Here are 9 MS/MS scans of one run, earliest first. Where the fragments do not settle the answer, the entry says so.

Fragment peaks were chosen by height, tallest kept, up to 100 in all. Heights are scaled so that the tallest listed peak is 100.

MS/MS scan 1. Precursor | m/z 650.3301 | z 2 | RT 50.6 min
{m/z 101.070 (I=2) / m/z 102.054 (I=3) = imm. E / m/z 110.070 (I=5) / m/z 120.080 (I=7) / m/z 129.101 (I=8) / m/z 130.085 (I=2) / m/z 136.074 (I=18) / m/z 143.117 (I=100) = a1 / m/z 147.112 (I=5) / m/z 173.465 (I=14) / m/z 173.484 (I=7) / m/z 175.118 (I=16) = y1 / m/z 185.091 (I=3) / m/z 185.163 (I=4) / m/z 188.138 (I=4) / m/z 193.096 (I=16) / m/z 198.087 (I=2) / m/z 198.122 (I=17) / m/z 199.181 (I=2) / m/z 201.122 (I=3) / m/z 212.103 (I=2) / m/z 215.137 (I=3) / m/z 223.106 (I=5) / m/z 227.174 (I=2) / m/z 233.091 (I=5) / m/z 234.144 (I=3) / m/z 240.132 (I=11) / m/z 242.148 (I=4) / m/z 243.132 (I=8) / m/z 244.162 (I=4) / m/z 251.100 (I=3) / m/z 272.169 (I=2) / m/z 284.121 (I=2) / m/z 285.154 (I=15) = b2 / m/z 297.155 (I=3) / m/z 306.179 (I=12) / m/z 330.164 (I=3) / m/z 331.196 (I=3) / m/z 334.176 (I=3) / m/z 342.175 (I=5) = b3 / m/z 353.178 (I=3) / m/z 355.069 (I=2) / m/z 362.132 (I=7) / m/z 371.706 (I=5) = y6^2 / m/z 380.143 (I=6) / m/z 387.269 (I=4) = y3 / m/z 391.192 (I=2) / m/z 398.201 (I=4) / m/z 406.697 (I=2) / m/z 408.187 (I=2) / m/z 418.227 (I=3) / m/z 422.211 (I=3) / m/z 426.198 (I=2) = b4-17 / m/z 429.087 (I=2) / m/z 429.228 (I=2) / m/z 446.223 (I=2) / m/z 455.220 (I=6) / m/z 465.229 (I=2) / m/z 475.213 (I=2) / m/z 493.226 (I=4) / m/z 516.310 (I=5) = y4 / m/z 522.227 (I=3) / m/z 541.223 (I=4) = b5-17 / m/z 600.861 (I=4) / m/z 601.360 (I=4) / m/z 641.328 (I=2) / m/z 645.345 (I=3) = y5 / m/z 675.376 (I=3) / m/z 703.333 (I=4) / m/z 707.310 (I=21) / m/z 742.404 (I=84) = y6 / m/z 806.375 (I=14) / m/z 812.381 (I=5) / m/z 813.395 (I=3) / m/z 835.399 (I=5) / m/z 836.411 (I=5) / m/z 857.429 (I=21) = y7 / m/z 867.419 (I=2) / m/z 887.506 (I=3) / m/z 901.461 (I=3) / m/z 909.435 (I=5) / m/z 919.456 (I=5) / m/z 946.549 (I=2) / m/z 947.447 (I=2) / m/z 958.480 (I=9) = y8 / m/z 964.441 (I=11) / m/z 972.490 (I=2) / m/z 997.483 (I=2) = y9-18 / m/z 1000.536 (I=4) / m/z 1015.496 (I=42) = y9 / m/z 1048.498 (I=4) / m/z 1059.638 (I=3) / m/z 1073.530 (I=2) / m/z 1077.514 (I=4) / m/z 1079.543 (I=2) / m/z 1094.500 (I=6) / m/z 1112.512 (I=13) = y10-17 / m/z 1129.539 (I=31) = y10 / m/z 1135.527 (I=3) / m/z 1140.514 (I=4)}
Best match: [Carbamidomethyl]-LNGTDPEEVIR (likely)

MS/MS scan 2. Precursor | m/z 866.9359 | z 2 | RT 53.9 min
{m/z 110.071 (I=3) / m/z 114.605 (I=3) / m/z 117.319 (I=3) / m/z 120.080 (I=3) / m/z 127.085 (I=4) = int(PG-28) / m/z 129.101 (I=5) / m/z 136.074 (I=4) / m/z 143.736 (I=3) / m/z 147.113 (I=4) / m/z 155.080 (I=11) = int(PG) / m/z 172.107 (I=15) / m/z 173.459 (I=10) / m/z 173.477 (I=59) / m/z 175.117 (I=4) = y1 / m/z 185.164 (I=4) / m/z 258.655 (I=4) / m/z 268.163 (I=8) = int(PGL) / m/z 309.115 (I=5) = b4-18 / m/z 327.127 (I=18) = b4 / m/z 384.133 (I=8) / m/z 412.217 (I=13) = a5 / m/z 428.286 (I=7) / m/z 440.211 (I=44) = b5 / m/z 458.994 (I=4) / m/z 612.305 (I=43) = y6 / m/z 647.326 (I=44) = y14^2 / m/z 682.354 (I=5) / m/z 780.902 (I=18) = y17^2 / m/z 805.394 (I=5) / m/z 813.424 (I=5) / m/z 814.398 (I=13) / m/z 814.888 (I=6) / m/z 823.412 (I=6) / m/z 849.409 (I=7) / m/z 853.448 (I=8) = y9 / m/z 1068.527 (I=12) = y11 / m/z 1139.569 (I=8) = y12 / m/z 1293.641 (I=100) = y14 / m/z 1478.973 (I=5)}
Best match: GDPGLPGATNAGLP[Oxidation]GPP[Oxidation]GR (long shot)

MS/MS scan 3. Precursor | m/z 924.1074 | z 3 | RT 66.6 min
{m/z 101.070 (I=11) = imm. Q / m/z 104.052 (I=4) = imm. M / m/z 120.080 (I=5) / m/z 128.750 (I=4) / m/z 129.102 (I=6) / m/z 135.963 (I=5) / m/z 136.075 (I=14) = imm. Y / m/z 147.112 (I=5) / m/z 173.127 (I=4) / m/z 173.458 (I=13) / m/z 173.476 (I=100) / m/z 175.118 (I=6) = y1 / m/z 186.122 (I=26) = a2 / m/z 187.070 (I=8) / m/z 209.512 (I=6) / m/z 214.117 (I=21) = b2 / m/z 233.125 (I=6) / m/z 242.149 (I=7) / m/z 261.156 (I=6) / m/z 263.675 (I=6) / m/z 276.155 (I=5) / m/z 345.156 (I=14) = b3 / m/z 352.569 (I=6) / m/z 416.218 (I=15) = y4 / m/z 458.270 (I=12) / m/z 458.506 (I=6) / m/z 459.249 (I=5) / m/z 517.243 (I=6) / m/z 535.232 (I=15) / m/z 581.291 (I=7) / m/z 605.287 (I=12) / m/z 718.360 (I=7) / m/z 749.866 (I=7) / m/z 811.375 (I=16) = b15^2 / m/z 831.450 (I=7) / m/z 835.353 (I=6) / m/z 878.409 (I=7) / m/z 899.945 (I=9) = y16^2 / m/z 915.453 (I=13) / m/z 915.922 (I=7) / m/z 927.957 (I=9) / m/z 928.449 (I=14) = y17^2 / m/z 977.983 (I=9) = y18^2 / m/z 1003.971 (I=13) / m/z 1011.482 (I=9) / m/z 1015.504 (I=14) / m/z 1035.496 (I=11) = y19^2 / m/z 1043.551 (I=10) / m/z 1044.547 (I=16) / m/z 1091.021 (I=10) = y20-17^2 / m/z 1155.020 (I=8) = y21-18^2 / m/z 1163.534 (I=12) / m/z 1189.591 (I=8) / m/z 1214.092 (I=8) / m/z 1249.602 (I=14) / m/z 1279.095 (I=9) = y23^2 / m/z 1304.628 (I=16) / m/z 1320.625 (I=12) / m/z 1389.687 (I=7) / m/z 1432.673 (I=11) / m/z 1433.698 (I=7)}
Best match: NVMVEQDVGPSVQHTYELVNN[Deamidated]GPSR (likely); else NVMVEQDVGPSVQ[Deamidated]HTYELVNNGPSR (long shot)
The fragments leave the site open.
Protein: Integrin alpha-5-like protein (ROHU_033381, A0A498LIQ6)

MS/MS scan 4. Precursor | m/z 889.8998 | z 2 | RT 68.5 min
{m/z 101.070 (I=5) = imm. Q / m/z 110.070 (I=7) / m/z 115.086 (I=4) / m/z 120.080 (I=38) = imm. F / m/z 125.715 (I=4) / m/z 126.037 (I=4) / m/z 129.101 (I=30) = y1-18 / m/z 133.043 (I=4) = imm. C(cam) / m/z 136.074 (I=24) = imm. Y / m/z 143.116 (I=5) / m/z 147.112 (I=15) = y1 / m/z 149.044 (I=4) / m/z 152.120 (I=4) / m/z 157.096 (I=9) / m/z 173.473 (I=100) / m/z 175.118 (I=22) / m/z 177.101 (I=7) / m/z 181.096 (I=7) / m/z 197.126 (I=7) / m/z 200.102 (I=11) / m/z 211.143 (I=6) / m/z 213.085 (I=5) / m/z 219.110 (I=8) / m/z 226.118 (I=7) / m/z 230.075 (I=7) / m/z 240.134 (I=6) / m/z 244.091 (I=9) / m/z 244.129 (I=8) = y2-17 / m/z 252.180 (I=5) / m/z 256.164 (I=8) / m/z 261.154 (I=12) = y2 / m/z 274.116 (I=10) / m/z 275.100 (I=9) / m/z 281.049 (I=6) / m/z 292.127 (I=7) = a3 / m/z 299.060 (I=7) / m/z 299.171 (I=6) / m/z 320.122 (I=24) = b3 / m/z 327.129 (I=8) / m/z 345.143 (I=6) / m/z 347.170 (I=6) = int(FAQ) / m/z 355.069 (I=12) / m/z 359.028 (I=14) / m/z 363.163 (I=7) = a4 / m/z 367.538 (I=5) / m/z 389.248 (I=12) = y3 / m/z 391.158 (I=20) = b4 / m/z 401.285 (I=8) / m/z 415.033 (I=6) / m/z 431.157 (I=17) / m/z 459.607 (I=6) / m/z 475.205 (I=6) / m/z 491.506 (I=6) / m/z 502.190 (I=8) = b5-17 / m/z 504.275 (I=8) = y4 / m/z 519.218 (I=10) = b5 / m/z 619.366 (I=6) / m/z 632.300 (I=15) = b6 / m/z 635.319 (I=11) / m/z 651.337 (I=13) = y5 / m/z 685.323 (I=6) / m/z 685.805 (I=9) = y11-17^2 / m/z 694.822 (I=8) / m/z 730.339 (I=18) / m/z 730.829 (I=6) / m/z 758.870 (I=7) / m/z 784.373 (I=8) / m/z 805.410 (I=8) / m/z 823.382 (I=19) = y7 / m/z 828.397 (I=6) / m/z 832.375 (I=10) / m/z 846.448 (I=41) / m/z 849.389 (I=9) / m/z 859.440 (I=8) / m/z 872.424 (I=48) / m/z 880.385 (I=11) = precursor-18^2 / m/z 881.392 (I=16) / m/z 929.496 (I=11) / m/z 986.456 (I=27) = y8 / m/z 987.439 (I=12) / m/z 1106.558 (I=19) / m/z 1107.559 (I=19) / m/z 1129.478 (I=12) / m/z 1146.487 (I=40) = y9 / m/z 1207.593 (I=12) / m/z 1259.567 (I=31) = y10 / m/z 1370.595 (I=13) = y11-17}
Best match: N[Deamidated]GFAQLC[Carbamidomethyl]YGDFDKNK at M+1 (very likely)
PTMs: deamidation on N1 and carbamidomethylation on C7 | Chemical formula: C78H112N20O26S | Matched intensity: 38% | Backbone bonds with an ion: 11 of 14 | Protein: glutathione transferase (ROHU_018501, A0A498LT46)

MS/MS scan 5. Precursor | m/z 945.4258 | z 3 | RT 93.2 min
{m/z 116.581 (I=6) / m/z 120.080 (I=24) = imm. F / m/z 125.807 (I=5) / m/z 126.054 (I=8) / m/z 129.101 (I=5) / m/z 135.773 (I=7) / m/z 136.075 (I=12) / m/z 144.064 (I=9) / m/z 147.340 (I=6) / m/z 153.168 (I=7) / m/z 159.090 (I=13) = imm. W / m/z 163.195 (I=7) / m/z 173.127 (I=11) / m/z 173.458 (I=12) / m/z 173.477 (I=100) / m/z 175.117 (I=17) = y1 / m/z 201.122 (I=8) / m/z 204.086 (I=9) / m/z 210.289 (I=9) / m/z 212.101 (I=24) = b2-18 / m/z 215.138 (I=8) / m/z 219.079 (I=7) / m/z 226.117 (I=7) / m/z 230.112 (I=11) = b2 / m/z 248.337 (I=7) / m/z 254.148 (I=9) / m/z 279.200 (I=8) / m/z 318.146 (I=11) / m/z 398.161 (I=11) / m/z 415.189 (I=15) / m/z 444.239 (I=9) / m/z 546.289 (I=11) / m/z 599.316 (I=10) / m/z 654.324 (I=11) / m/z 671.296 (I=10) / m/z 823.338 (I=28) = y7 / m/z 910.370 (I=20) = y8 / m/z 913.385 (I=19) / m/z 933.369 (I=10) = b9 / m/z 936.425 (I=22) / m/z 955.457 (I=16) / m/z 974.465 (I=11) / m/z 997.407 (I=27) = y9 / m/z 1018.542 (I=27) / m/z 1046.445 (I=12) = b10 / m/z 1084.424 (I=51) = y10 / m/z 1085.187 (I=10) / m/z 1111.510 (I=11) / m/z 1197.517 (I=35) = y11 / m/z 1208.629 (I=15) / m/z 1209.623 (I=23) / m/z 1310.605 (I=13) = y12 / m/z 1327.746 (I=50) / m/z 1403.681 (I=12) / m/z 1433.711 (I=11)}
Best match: TQNSWGSGDLFQ[Deamidated]TTLISSSGEEMAMR (likely); else TQNSWGSGDLFQTTLISSSGEEMAMR at M+1 (long shot)
Deamidation and a 13C precursor both add about 1 Da.

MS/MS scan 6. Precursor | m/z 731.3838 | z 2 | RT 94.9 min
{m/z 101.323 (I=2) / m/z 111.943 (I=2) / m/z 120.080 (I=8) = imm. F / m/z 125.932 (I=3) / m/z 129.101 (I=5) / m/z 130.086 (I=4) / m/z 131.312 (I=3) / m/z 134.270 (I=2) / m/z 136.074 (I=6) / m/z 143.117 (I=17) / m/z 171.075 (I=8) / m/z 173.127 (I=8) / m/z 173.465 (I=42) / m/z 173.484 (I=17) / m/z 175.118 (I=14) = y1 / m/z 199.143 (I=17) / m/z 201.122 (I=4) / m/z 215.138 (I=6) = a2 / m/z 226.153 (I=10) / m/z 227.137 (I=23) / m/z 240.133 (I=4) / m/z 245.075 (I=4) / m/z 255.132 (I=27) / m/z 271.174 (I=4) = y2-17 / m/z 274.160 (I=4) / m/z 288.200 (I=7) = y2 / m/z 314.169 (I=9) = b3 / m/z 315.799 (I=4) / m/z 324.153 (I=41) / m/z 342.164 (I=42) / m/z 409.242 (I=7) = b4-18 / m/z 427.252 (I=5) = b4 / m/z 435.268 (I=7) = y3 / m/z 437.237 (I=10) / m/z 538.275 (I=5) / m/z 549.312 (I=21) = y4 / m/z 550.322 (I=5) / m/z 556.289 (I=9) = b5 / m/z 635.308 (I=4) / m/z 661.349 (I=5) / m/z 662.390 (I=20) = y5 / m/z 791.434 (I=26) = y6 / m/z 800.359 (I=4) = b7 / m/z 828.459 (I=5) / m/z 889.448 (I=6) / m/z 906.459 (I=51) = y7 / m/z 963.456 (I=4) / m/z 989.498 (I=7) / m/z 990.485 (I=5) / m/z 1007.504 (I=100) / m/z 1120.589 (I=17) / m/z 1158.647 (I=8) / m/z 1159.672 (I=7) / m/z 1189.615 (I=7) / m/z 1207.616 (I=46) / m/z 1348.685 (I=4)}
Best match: IEALQ[Deamidated]DEINFLR (near certain)
PTMs: deamidation on Q5 | Chemical formula: C65H104N16O22 | Matched intensity: 27% | Backbone bonds with an ion: 9 of 11

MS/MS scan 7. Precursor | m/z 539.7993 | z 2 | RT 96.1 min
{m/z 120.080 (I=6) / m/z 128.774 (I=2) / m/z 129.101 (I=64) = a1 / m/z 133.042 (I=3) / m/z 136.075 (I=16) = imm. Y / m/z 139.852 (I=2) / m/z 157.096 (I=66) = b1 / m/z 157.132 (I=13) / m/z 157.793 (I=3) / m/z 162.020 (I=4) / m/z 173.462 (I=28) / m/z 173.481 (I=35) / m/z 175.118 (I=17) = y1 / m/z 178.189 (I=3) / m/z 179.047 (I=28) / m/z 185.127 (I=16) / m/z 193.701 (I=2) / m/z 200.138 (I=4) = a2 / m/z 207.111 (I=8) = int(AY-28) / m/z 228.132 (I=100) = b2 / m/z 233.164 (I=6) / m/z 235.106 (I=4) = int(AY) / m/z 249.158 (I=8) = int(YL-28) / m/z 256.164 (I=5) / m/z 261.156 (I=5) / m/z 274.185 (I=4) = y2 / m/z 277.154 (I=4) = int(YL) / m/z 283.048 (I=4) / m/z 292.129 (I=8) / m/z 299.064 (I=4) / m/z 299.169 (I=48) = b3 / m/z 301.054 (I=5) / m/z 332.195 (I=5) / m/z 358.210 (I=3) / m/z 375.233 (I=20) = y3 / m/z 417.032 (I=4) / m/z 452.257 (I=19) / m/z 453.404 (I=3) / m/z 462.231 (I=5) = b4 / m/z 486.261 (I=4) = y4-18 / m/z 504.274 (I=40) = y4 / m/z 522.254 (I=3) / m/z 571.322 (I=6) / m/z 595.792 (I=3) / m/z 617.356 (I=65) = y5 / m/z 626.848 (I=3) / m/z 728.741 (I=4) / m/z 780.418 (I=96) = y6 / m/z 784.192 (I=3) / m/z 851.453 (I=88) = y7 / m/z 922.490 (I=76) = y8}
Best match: [Carbamyl]-LAAYLETVR (very likely)
PTMs: carbamylation on the N-terminus | Chemical formula: C48H79N13O15 | Matched intensity: 76% | Backbone bonds with an ion: 8 of 8

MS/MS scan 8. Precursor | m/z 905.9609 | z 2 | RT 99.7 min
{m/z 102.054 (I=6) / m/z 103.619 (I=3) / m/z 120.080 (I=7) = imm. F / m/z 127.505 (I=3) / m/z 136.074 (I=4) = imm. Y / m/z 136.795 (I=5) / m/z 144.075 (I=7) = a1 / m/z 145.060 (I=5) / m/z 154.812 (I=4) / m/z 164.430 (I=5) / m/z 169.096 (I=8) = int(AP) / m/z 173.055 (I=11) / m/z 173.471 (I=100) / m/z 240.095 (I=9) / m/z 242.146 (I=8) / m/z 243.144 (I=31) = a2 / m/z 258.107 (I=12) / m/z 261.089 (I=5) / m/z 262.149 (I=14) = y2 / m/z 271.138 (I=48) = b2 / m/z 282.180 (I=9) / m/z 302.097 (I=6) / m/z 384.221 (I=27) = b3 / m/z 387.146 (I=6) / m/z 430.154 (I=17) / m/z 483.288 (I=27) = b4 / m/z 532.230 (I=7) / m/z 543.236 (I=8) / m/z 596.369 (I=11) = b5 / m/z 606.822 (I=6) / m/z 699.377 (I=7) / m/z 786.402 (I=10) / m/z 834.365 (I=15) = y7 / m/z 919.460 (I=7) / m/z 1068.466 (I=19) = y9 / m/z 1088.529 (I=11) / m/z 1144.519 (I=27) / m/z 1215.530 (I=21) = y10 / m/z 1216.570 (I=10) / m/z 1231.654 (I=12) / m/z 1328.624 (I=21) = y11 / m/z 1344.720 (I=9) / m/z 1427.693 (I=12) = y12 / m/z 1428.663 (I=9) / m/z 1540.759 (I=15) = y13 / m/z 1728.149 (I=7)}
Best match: [Carbamidomethyl]-NVIVLFYAPWSSDSR (likely)

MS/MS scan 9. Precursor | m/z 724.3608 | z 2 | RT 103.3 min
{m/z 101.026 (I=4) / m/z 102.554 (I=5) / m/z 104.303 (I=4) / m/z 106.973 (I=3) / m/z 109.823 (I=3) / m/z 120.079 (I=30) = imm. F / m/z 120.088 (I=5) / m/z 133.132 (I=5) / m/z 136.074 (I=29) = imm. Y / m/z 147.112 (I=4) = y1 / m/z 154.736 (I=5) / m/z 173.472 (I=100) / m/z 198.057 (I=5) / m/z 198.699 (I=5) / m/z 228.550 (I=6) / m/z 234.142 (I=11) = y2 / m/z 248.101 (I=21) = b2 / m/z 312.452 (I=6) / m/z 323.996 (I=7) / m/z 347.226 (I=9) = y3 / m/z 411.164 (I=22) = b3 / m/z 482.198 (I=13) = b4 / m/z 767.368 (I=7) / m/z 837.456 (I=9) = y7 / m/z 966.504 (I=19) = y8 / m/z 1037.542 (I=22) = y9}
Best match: [Carbamyl]-GFYAELYDVISK (very likely)
PTMs: carbamylation on the N-terminus | Chemical formula: C68H98N14O21 | Matched intensity: 53% | Backbone bonds with an ion: 7 of 11

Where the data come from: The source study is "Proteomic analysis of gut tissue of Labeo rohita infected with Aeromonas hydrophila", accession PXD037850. The sample was taken from Labeo rohita. Sample details: material: intestine tissue; treatment: vehicle (PBS injection); time: 48 hours post infection. enzyme=trypsin. Precursors were fragmented using HCD; instrument: Orbitrap Fusion.